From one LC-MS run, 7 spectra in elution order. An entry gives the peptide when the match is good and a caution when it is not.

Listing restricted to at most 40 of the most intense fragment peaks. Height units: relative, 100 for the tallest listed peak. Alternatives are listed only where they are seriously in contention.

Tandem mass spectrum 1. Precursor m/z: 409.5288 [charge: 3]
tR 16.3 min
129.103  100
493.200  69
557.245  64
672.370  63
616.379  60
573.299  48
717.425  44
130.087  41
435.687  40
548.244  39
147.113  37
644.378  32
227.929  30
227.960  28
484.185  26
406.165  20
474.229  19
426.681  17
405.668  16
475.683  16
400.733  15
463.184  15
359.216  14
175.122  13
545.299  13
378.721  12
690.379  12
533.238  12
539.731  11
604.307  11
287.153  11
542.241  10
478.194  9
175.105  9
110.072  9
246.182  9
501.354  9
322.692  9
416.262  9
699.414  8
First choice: LKDSEAELQR with a calcium ion in place of two protons (+37.947 Da) (unlocalised) - fairly high
Interpreted peaks:
175.122	y1+
416.262	y3+
435.687	y7++
493.200	y8++
557.245	y9++
573.299	b5+
287.153	b5++
406.165	b7++
426.681	y7-H2O++
484.185	y8-H2O++
548.244	y9-H2O++
545.299	a5+

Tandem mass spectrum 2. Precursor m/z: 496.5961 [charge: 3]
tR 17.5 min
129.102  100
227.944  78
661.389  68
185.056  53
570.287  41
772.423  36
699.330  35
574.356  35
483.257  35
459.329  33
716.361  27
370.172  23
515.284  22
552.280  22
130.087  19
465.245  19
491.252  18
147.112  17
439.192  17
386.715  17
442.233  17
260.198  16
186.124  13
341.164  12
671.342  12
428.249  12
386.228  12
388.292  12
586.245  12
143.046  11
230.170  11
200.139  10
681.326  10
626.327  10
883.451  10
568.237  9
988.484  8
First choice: S[Dehydrated]DGKISEQSDAKLK - low; alternatively SD[Dehydrated]GKISEQSDAKLK - low
Localization is not certain.
Interpreted peaks for the first candidate:
147.112	y1+
260.198	y2+
388.292	y3+
459.329	y4+
230.170	y4++
574.356	y5+
661.389	y6+
185.056	b2+
370.172	b4+
483.257	b5+
570.287	b6+
699.330	b7+
671.342	b13++
129.102	y1-H2O+
130.087	y1-NH3+
772.423	y7-NH3+
386.715	y7-NH3++
465.245	b5-H2O+
552.280	b6-H2O+
681.326	b7-H2O+
341.164	b7-H2O++
186.124	int(GK)
200.139	int(AK)
428.249	int(DAKL)

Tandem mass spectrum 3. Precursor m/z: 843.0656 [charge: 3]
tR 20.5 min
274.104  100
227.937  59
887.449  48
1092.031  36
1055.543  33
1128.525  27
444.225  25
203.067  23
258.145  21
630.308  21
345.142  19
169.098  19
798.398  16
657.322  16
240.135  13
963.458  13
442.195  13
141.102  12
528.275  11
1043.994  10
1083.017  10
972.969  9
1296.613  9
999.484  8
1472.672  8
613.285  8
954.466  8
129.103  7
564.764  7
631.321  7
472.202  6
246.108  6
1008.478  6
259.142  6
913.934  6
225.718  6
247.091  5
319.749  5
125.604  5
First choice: SDAAPAASDSKPSSAEPAPSSKETPAA - fairly high
Interpreted peaks:
258.145	y3+
887.449	y9+
444.225	y9++
1055.543	y11+
528.275	y11++
1092.031	y23++
203.067	b2+
274.104	b3+
345.142	b4+
442.195	b5+
240.135	y3-H2O+
963.458	y20-H2O++
1083.017	y23-H2O++
246.108	a3+
141.102	int(AP-CO)
169.098	int(AP)
472.202	int(PSSAE)
630.308	int(PSSKET)

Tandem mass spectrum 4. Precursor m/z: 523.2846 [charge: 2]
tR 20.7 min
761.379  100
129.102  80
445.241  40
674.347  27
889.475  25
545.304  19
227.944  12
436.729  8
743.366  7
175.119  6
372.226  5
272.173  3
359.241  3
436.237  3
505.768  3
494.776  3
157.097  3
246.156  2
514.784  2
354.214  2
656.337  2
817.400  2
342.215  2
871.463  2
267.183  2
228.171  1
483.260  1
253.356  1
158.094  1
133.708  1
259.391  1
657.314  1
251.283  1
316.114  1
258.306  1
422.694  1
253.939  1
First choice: GVKSEGEIAR - high
Interpreted peaks:
175.119	y1+
246.156	y2+
359.241	y3+
545.304	y5+
674.347	y6+
761.379	y7+
889.475	y8+
445.241	y8++
494.776	y9++
157.097	b2+
372.226	b4+
158.094	y1-NH3+
342.215	y3-NH3+
656.337	y6-H2O+
743.366	y7-H2O+
436.729	y8-NH3++
267.183	b3-H2O+
354.214	b4-H2O+
483.260	b5-H2O+
129.102	a2+
228.171	int(VK)
316.114	int(EGE)

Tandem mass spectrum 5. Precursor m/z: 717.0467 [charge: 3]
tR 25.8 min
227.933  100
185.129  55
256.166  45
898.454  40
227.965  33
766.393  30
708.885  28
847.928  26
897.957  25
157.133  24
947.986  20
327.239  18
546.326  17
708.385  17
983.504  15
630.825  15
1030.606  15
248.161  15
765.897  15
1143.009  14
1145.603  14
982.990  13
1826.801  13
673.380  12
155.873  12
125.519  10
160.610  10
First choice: LAAVTYN[Deamidated]GVDNNKNKGQLTK - medium; alternatively LAAVTYNGVDN[Deamidated]NKNKGQLTK - very low
Localization is not certain.
Interpreted peaks for the first candidate:
248.161	y2+
546.326	y5+
1030.606	y9+
708.385	y13++
765.897	y14++
897.957	y16++
185.129	b2+
256.166	b3+
157.133	a2+
708.885	y13++ isotope
898.454	y16++ isotope

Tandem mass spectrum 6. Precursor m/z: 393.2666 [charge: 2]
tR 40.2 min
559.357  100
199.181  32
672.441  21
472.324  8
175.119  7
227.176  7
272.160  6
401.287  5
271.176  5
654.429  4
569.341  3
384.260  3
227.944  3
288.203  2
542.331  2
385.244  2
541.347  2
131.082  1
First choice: LLSALIR - high
Interpreted peaks:
175.119	y1+
288.203	y2+
401.287	y3+
472.324	y4+
559.357	y5+
672.441	y6+
227.176	b2+
385.244	b4+
271.176	y2-NH3+
541.347	y5-H2O+
542.331	y5-NH3+
654.429	y6-H2O+
199.181	a2+
384.260	prec-H2O++
272.160	int(LSA)

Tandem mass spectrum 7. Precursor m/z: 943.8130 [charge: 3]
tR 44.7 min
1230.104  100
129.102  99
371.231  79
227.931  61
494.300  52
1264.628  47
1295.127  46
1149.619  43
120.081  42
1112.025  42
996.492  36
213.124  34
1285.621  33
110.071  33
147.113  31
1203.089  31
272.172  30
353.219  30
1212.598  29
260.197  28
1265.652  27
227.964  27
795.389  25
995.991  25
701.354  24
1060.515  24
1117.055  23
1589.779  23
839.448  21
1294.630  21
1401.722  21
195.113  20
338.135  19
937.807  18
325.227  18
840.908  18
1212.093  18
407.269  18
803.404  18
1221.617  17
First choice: KIEPELEGSSAVTSHDSSTN[Ammonia-loss]GLISFIK - medium
Interpreted peaks:
147.113	y1+
260.197	y2+
407.269	y3+
494.300	y4+
1149.619	y11+
1264.628	y12+
1401.722	y13+
701.354	y13++
1589.779	y15+
795.389	y15++
995.991	y20++
1060.515	y21++
1117.055	y22++
1230.104	y24++
1294.630	y25++
371.231	b3+
839.448	b7+
840.908	b16++
1112.025	b22++
1212.093	b24++
1285.621	b25++
129.102	y1-H2O+
353.219	b3-H2O+
1203.089	b24-H2O++
937.807	prec-H2O+++
110.071	immonium H
120.081	immonium F
996.492	y20++ isotope
1212.598	b24++ isotope
1295.127	y25++ isotope

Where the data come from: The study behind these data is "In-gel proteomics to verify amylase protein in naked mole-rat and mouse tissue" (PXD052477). Organisms in this study: Mus musculus and Heterocephalus glaber. Sample conditions: extract: in-gel tryptic digest. Digestion: trypsin. Spectra were recorded on Orbitrap Exploris 480 using HCD fragmentation.